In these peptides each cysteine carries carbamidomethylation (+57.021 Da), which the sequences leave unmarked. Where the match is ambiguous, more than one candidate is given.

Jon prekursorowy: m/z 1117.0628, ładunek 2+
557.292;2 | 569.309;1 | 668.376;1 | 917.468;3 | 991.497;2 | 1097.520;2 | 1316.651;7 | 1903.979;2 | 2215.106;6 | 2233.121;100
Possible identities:
1. LTDQVFGGVPLDAHDVFQFK - highly likely, 90%
Elemental formula: C104H153N25O30
Share of listed intensity explained: 94%
Cleavages seen: 6 of 19
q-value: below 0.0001
Precursor neutral mass: 2232.111 Da
Residues whose order the peaks leave open: L1-D3, Q4-V5, F6-V9, P10-D12, A13-D15, F17-K20
Marked peaks:
b5	557.292
y4	569.309
y5	668.376
b9	917.468
y8	991.497
y11	1316.651
y17	1903.979
precursor	2233.121

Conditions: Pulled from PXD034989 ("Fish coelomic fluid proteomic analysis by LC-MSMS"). Enzyme used for proteolysis: trypsin. Which instrument? timsTOF Pro.